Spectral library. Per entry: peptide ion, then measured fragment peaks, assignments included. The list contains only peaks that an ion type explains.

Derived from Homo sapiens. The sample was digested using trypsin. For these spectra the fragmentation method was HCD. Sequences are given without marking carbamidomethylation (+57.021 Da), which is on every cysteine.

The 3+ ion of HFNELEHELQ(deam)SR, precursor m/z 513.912
110.072,100[H immonium] 120.081,19[F immonium] 158.093,7[y1-NH3] 175.119,22[y1] 215.140,4[int(EL-CO)] 243.135,3[int(EL)] 244.094,3[int(NE)] 245.124,3[y2-NH3]
249.098,8[int(EH-H2O)] 257.141,15[a2] 262.151,39[y2] 267.109,10[int(EH)] 285.136,19[b2] 381.170,5[b3-H2O] 385.694,4[y6 2+] 391.199,3[y3]
454.208,7[b7 2+] 504.278,20[y4] 518.728,2[b8 2+] 528.224,9[b4] 615.312,4[y5-H2O] 633.323,20[y5] 641.299,2[b5] 770.367,20[precursor 2+]
899.426,7[y7]
Chance of being right: 0.99

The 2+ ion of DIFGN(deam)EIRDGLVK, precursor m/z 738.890
120.081,38[F immonium] 129.103,22[y1-H2O] 130.087,27[y1-NH3] 147.113,33[y1] 201.124,100[a2] 205.098,3[int(FG)] 228.170,3[y2-H2O] 229.119,32[b2]
246.182,19[y2] 320.125,15[int(FGN(deam))] 376.186,4[b3] 416.289,23[y4] 433.206,2[b4] 465.276,8[y8 2+] 531.315,6[y5] 551.303,10[y10 2+]
624.836,53[y11 2+] 681.378,17[y12 2+] 687.417,15[y6] 730.382,5[precursor-NH3 2+] 800.501,18[y7] 911.531,6[y8-H2O] 929.547,20[y8] 946.461,5[b8]
1044.575,13[y9] 1061.494,21[b9] 1083.581,7[y10-H2O] 1084.568,5[y10-NH3] 1101.595,59[y10] 1118.511,16[b10] 1203.604,16[a11] 1230.647,7[y11-H2O]
1231.602,35[b11] 1248.663,41[y11] 1302.668,15[a12] 1330.673,22[b12]
Chance of being right: 0.99

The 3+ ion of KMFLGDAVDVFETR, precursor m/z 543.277
120.081,28[F immonium] 158.093,4[y1-NH3] 173.056,2[int(GD)] 175.119,16[y1] 187.108,23[int(VD-CO)] 215.102,11[int(VD)] 219.150,3[int(VF-CO)] 233.165,2[int(FL-CO)]
244.094,2[int(GDA)] 247.144,1[int(VF)] 249.125,4[int(FE-CO)] 259.140,8[y2-NH3] 261.160,2[int(FL)] 276.167,51[y2] 276.643,2[y4 2+] 277.117,3[int(FE)]
286.139,3[int(LGD)] 357.176,2[int(LGDA)] 387.202,4[y3-H2O] 388.184,2[y3-NH3] 405.209,35[y3] 407.209,3[b3] 433.206,3[int(FLGD)] 520.297,8[b4]
535.254,4[y4-NH3] 552.278,100[y4] 577.318,3[b5] 651.349,35[y5] 674.333,3[b6-H2O] 692.343,32[b6] 718.348,3[b13-H2O 2+] 735.392,4[a7]
745.378,3[b7-H2O] 763.381,54[b7] 766.374,88[y6] 862.450,9[b8] 865.436,3[y7] 977.479,32[b9] 1076.548,2[b10] 1077.551,2[b10 M+1]
Chance of being right: 0.99

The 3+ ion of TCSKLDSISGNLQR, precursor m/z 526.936
145.061,5[int(SG)] 158.092,1[y1-NH3] 173.129,4[int(SI-CO)] 175.119,13[y1] 198.124,1[int(SK-H2O)] 201.123,4[int(SI)] 216.134,4[int(SK)] 234.090,5[a2]
242.150,3[int(LQ)] 259.104,2[int(SGN)] 262.085,12[b2] 285.156,2[int(GNL)] 286.151,6[y2-NH3] 303.178,8[y2] 337.683,1[y6 2+] 372.187,2[int(ISGN)]
387.677,4[b7-H2O 2+] 396.684,2[b7 2+] 416.262,9[y3] 444.246,4[int(SKLD)] 513.274,2[y4-NH3] 530.302,13[y4] 570.299,5[y5-NH3] 572.291,2[b5-H2O]
587.326,37[y5] 590.297,2[b5] 656.348,4[y6-H2O] 657.325,7[y6-NH3] 659.354,4[y12 2+] 674.357,100[y6] 705.328,5[b6] 739.379,2[y13 2+]
774.342,9[b7-H2O] 787.440,4[y7] 792.355,19[b7] 874.473,6[y8] 887.434,2[b8-H2O] 989.500,6[y9] 1102.589,5[y10]
Chance of being right: 0.99